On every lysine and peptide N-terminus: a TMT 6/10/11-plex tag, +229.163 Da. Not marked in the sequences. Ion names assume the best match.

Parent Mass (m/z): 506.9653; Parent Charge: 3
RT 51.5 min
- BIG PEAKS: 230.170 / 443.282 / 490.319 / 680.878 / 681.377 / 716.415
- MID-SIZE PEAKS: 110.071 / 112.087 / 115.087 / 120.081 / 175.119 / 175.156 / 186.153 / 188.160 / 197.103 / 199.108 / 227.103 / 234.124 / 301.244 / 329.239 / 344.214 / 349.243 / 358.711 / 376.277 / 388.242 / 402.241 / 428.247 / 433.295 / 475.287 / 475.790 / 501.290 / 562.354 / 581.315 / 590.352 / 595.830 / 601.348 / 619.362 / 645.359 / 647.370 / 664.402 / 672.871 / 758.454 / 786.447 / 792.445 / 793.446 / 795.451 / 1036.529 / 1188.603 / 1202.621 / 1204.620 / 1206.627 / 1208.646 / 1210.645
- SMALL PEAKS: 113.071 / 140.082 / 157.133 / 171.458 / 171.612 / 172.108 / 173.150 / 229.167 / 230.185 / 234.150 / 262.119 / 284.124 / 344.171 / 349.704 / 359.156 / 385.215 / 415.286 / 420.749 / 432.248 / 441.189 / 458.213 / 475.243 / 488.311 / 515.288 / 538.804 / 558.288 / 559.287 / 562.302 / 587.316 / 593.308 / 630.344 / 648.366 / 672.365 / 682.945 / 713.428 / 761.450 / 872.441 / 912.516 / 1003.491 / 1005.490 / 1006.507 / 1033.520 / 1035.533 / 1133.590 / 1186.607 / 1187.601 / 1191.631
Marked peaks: y(1) at 376.277 | y(2) at 433.295 | y(3) at 490.319 | y(4) at 619.362 | y(5) at 716.415 | y(5)^2 at 358.711 | y(8)^2 at 538.804 | y(9)^2 at 595.830 | b(1) at 329.239 | b(2) at 443.282 | b(3) at 590.352 | b(4) at 647.370 | b(5)^2 at 402.241 | b(7)^2 at 515.288 | y(4)-H2O at 601.348 | y(5)-H2O^2 at 349.704 | y(6)-NH3^2 at 428.247 | y(7)-NH3 at 912.516 | y(9)-NH3^2 at 587.316 | b(4)-NH3 at 630.344 | b(5)-NH3 at 786.447 | a(1) at 301.244 | a(2) at 415.286 | a(3) at 562.354 | precursor-NH3^3 at 501.290 | int PEG at 284.124 | int NFGR at 475.243 | imm. R-NH3 at 112.087 | imm. F at 120.081 | cleaved tag at 230.170
First choice: VNFGRPEGGK
Conf.: 99%
Elemental formula: C62[13C]8H113N17[15N]2O18; Theoretical neutral mass: 1517.8720 Da; Explained intensity: 49%; Backbone bonds with an ion: 9 of 9; Measured neutral mass: 1517.874 Da; Order not fixed by the main ion series: none

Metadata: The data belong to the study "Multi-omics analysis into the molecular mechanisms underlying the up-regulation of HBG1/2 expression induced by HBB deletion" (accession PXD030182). The sample material stems from Homo sapiens. Experimental condition: strain: HUDEP2; material: cells; mixed conditions: wild type and HBB knockout. Proteins were digested with trypsin. Instrument used: LTQ Orbitrap. Fragmentation used: HCD.